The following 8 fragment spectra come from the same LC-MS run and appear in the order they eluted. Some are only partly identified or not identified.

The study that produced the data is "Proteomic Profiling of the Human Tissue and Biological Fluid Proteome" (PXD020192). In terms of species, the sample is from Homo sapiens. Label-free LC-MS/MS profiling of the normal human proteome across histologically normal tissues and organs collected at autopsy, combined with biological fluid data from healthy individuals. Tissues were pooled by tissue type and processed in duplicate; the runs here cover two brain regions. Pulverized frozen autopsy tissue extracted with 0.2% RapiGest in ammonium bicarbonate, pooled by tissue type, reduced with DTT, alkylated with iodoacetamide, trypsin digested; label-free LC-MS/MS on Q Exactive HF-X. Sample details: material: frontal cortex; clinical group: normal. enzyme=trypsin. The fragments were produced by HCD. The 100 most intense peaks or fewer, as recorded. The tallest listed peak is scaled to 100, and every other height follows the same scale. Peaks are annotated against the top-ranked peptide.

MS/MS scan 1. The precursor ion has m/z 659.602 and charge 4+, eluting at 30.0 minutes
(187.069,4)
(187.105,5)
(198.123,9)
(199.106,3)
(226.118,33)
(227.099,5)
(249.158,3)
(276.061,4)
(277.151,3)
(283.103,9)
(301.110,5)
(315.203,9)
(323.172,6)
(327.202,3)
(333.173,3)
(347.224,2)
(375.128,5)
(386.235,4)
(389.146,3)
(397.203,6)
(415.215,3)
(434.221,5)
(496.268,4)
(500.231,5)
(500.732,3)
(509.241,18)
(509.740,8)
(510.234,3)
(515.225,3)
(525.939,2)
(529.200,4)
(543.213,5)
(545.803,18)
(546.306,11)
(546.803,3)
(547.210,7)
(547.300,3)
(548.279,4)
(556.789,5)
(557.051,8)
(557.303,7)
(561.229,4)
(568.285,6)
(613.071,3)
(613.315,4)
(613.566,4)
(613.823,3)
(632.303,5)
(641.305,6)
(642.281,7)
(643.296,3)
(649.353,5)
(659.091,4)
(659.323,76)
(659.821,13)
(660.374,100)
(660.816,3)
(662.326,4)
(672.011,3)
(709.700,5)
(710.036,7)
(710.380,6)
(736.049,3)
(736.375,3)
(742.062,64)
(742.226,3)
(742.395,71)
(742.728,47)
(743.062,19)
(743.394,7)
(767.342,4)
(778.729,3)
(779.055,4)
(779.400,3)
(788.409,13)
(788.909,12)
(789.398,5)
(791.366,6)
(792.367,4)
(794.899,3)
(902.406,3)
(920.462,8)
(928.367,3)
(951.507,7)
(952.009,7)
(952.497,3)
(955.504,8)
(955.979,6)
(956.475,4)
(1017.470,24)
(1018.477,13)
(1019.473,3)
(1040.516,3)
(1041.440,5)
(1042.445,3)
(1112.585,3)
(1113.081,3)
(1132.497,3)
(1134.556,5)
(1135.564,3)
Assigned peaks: y3 315.203 | y4 386.235 | y11++ 545.803 | y16++ 788.409 | y16+++ 525.939 | y19++ 951.507 | y21+++ 709.700 | y22++ 1112.585 | y22+++ 742.062 | y24++++ 613.071 | b2 187.105 | y16-H2O++ 779.400 | int. PAG 226.118 | int. PQP 323.172 | int. PTK 327.202 | int. PQPPQ 548.279 | y11++ 13C 546.306 | y11++ 13C2 546.803 | y11++ 13C3 547.300 | y21+++ 13C 710.036 | y22+++ 13C 742.395 | y22+++ 13C2 742.728 | y22+++ 13C3 743.062 | y16++ 13C 788.909 | y19++ 13C 952.009 | y22++ 13C 1113.081
Rank 1: VSPQPPQPTKPSTAEPRPPAGEAPAK (fairly high)
Molecular formula: C116H187N33O37; Protein match: Protein bassoon (BSN, Q9UPA5); Residues whose order the peaks leave open: V1-S2, P3-Q4, P6-Q7, P8-K10, P11-E15, P16-E22, P24-K26

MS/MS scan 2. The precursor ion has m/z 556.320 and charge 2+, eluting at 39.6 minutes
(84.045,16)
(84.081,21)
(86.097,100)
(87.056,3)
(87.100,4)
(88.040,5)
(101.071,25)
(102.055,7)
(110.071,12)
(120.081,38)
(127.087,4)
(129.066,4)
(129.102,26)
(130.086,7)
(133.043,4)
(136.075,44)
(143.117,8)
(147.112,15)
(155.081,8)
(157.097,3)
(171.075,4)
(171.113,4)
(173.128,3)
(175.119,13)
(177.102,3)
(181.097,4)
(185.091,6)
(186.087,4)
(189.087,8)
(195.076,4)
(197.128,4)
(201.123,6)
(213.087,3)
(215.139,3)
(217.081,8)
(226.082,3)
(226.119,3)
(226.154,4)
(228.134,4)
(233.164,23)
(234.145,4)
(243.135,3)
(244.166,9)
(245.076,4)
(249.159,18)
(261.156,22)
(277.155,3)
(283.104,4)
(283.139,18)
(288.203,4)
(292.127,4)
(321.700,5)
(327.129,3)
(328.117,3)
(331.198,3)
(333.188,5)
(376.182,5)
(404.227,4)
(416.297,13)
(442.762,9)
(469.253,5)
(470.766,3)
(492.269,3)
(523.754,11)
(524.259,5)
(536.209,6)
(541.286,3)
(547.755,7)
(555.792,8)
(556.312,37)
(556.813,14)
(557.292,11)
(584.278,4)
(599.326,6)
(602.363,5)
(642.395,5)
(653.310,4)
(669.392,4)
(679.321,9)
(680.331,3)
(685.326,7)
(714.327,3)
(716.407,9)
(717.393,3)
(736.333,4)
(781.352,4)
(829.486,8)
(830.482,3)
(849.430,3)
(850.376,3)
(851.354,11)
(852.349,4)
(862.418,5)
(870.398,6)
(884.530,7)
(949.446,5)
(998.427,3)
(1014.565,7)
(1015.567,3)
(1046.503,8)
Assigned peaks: y1 175.119 | y6 716.407 | y7 829.486 | b2 155.081 | b3 226.119 | b4 283.139 | y9-NH3++ 470.766 | a2 127.087 | imm. L/I 86.097 | imm. N 87.056 | imm. L/I 13C 87.100 | y7 13C 830.482
Rank 1: GPAGLASLRNR (low)

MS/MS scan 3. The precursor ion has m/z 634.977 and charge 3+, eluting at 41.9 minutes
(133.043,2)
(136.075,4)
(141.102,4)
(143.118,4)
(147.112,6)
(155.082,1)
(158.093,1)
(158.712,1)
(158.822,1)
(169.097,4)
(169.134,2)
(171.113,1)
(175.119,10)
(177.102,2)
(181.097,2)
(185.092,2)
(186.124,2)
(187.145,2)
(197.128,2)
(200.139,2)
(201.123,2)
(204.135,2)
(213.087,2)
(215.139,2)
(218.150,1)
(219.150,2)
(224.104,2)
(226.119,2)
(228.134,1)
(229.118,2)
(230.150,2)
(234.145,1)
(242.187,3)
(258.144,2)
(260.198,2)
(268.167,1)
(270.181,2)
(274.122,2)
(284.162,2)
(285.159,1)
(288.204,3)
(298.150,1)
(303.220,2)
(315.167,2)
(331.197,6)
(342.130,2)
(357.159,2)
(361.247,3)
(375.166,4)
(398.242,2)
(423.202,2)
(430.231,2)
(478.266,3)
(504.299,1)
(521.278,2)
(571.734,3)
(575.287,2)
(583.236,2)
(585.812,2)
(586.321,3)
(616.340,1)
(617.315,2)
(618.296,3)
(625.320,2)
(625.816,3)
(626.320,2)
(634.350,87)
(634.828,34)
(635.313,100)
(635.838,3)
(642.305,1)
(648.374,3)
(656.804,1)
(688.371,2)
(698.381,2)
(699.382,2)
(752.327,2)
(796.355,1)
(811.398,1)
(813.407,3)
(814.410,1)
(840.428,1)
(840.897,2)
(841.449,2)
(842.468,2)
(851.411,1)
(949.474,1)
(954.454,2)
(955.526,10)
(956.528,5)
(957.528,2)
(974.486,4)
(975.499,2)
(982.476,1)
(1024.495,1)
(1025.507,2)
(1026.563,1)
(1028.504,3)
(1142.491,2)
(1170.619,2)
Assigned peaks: y1 147.112 | y2 234.145 | y3 331.197 | y6 648.374 | b5++ 298.150 | b10 1142.491 | b10++ 571.734 | b12++ 656.804 | y8-NH3++ 430.231 | y9-NH3 974.486
Rank 1: RVHSDSETDDIGFIPSK (fairly high)
Molecular formula: C81H127N23O30; Protein match: Disks large homolog 4 (DLG4, P78352); Residues whose order the peaks leave open: R1-D5, S6-D10, F13-I14

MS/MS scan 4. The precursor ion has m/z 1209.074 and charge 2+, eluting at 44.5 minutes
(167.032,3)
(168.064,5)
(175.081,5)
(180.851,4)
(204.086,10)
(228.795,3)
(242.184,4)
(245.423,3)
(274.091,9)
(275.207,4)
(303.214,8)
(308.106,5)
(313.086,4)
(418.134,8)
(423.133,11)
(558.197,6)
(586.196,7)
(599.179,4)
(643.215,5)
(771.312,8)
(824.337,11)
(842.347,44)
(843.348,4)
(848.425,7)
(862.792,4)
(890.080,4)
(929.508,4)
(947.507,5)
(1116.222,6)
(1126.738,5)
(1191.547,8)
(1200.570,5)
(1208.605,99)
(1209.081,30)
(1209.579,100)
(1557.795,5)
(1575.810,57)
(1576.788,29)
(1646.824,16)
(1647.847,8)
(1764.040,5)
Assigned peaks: y2 275.207 | y14 1575.810 | y15 1646.824 | b2 308.106 | b3 423.133 | b4 586.196 | b5 643.215 | b6 771.312 | b7 842.347 | y14-H2O 1557.795 | b7-H2O 824.337 | a4 558.197 | precursor-NH3++ 1200.570 | precursor++ 1209.081 | int. LK 242.184 | b7 13C 843.348
Rank 1: FC(+57.02)DYGKAPGAEEYAQQDVLKK (fairly high)
Molecular formula: C107H161N27O35S; Protein match: 2',3'-cyclic-nucleotide 3'-phosphodiesterase (CNP, P09543); Residues whose order the peaks leave open: F1-C2, P8-L19

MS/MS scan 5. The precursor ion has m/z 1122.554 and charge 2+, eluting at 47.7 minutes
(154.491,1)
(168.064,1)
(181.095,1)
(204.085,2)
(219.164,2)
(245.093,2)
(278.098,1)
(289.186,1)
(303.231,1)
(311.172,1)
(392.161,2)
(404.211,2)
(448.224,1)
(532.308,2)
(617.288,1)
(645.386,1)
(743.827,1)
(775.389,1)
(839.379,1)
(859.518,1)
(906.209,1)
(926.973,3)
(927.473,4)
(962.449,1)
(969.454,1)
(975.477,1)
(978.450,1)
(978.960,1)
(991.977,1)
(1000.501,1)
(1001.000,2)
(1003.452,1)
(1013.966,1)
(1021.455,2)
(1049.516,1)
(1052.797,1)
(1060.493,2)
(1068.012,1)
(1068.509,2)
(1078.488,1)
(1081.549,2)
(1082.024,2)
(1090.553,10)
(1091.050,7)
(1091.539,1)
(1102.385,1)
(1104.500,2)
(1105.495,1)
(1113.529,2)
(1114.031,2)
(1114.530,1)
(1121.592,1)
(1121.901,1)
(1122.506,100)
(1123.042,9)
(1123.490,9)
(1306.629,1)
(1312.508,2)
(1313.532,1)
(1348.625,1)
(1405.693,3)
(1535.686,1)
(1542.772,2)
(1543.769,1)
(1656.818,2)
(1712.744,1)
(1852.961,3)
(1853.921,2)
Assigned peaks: y3 289.186 | y4 404.211 | y5 532.308 | y6 645.386 | y8 859.518 | y14 1405.693 | y15 1542.772 | y16 1656.818 | y18 1852.961 | y18++ 926.973 | y19++ 1000.501 | b2 245.093 | b3 392.161 | b7 839.379 | b14++ 743.827 | b18++ 978.450 | b19++ 1013.966 | b20++ 1049.516 | y19-NH3++ 991.977 | b2-CH4SO 181.095 | b18-H2O++ 969.454 | precursor-H2O++ 1113.529 | int. PVNH 448.224 | y18++ 13C 927.473 | b18++ 13C 978.960 | y19++ 13C 1001.000 | precursor-H2O++ 13C 1114.031 | precursor-H2O++ 13C2 1114.530 | y15 13C 1543.769
Rank 1: M(+15.99)PFPVNHGASSEDTLLKDAAK (high)
Molecular formula: C97H154N26O33S; Protein match: Ubiquitin carboxyl-terminal hydrolase isozyme L1 (UCHL1, P09936); Residues whose order the peaks leave open: M1-P2, P4-V5, G8-D13

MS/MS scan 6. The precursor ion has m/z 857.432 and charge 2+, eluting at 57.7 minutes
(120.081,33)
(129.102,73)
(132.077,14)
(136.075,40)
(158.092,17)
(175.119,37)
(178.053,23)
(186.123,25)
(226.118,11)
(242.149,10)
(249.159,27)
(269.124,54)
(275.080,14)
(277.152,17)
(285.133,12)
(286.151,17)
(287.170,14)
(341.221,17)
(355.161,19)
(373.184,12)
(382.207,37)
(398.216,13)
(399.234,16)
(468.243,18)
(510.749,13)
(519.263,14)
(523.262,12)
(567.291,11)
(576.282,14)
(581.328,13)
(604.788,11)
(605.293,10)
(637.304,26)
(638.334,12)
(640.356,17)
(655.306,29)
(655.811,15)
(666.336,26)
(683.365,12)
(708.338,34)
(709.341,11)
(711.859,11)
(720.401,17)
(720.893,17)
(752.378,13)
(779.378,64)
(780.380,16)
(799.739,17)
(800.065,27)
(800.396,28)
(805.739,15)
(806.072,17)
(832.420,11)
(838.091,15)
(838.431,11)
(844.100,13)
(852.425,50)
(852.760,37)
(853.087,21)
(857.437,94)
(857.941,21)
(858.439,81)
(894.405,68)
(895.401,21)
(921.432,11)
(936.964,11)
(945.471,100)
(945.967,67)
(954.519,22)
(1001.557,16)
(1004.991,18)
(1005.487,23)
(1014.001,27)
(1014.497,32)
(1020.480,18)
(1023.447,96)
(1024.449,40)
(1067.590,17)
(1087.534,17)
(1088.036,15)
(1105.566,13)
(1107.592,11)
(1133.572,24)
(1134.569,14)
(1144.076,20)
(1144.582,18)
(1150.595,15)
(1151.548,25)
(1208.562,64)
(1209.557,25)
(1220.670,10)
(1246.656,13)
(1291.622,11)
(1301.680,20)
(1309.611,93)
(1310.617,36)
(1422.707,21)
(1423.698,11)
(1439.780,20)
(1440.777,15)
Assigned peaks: y3 341.221 | y8 954.519 | y9 1067.590 | y12 1439.780 | y12++ 720.401 | y13++ 800.396 | b2 275.080 | y1-H2O 129.102 | precursor++ 857.437 | imm. F 120.081 | precursor++ 13C 857.941 | y12 13C 1440.777
Rank 1: NC(+57.02)PFQLC(+57.02)SPIRPPK (fairly high)
Molecular formula: C75H120N22O20S2; Protein match: Prolyl endopeptidase-like (PREPL, Q4J6C6); Residues whose order the peaks leave open: P3-Q5, C7-R11, P12-K14

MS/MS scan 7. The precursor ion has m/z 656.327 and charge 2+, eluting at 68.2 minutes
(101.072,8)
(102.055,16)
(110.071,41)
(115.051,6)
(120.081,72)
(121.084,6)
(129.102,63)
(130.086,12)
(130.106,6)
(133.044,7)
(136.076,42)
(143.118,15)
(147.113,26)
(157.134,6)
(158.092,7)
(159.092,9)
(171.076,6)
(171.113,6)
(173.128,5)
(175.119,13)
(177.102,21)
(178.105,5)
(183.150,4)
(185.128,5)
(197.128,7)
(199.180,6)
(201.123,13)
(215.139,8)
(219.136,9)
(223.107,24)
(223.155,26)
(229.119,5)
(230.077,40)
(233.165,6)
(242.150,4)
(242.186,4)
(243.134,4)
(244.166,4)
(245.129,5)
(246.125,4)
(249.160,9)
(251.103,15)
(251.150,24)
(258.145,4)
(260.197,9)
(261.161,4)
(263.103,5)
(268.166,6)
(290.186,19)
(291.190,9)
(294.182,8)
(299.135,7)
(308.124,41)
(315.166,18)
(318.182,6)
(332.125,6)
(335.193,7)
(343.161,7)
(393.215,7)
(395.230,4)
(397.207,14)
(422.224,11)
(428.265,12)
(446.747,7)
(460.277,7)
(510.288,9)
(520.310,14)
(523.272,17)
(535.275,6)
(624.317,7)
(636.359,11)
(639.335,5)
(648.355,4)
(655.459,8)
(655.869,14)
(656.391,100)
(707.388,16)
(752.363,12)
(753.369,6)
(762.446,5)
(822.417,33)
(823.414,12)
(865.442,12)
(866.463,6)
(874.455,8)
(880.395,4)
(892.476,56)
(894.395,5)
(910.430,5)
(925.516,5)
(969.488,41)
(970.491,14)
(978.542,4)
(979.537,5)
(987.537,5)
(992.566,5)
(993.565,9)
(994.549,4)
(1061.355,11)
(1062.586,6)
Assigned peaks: y1 147.113 | y3 335.193 | y4 422.224 | y5 523.272 | y6 636.359 | y7 707.388 | y8 822.417 | y9 969.488 | b2 115.051 | b3 230.077 | b4 343.161 | y1-H2O 129.102 | y1-NH3 130.086 | a4 315.166 | imm. F 120.081 | imm. F 13C 121.084 | y1-H2O 13C 130.106 | y8 13C 823.414 | y9 13C 970.491
Rank 1: GGDLFDAITSSTK (high)
Molecular formula: C56H90N14O22; Protein match: Serine/threonine-protein kinase DCLK2 (DCLK2, Q8N568); Residues whose order the peaks leave open: S11-T12
Apparently also in the isolation window: SYGIPFIETSAK, 2+, precursor 656.85. Ions: b2 251.103 | b3 308.124 | y5 535.275 | y6 648.355 | y8 892.476 | y10 1062.586

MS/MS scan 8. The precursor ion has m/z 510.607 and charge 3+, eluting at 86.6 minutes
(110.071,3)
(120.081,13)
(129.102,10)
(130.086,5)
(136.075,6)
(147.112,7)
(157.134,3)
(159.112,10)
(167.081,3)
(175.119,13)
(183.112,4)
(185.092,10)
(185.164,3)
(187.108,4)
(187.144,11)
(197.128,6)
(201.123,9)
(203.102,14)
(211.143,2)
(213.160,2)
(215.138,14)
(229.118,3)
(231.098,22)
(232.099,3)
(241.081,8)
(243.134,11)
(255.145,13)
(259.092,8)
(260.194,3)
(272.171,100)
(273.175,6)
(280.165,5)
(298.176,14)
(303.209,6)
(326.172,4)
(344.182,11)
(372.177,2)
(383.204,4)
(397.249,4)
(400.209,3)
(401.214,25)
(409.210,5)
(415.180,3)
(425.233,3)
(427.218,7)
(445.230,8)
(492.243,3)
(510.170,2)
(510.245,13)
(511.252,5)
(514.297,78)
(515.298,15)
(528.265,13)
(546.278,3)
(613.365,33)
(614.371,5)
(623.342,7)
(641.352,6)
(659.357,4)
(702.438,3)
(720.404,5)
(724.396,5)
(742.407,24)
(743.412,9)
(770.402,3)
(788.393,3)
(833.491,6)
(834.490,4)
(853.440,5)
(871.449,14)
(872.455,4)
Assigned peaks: y1 175.119 | y2 272.171 | y3 401.214 | y4 514.297 | y5 613.365 | y6 742.407 | y7 871.449 | b2 231.098 | b3 344.182 | b4 445.230 | b5 546.278 | b6 659.357 | b7 788.393 | y2-NH3 255.145 | y3-H2O 383.204 | y6-H2O 724.396 | y7-H2O 853.440 | b3-H2O 326.172 | b4-H2O 427.218 | b5-H2O 528.265 | b6-H2O 641.352 | b7-H2O 770.402 | a2 203.102 | int. VL-CO 185.164 | int. LT-CO 187.144 | int. LT-H2O 197.128 | int. EV-CO 201.123 | int. VL 213.160 | int. LT 215.138 | int. EV 229.118 | int. EE-H2O 241.081 | int. EL 243.134 | int. EE 259.092 | int. LEE 372.177 | b2 13C 232.099 | y2 13C 273.175 | y4 13C 515.298 | y5 13C 614.371 | y6 13C 743.412 | y7 13C 872.455
Rank 1: TELTTLEEVLEPR (high)
Molecular formula: C66H112N16O25; Protein match: Protein tweety homolog 1 (TTYH1, Q9H313); Residues whose order the peaks leave open: T1-E2